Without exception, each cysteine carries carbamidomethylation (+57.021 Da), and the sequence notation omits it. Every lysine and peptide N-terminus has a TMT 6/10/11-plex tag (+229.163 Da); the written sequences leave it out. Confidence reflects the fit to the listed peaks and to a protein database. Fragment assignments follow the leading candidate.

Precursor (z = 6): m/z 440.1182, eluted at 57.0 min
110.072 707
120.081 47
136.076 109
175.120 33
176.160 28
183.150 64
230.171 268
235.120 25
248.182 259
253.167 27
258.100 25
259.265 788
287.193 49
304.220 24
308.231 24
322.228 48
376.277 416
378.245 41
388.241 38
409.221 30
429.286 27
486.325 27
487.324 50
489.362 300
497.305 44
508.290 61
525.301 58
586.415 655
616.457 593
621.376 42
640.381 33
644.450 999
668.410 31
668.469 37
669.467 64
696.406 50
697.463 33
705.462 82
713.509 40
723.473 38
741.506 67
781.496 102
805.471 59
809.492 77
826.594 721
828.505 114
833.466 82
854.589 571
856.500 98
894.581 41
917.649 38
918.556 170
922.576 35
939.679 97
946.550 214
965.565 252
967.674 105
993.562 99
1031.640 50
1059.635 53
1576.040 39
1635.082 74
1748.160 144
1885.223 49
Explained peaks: 376.277 y1 +K | 489.362 y2 +L | 586.415 y3 +P | 723.473 y4 +H | 287.193 b1 +G | 644.450 b2 +K | 741.506 b3 +P | 854.589 b4 +L | 967.674 b5 +I | 1576.040 b10 | 705.462 y4-H2O | 616.457 a2 | 713.509 a3 | 826.594 a4 | 939.679 a5 | 235.120 int(HP) | 110.072 Imm-H | 230.171 tag ion
Best hit: GKPLIIIRPESLHHPLK
How sure: confident
Modifications: only the fixed ones
Calculated monoisotopic mass: 2634.6670 Da
Error: -0.5 ppm
Protein's organism: Bacillus subtilis
Precursor neutral mass: 2634.666 Da
Order taken from the database: I6-E10, S11-H13

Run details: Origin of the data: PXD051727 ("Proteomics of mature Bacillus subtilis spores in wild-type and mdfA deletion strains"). The sample originates from Bacillus subtilis PY79. Digestion of the proteins employed trypsin. Instrument for these spectra: Orbitrap Fusion.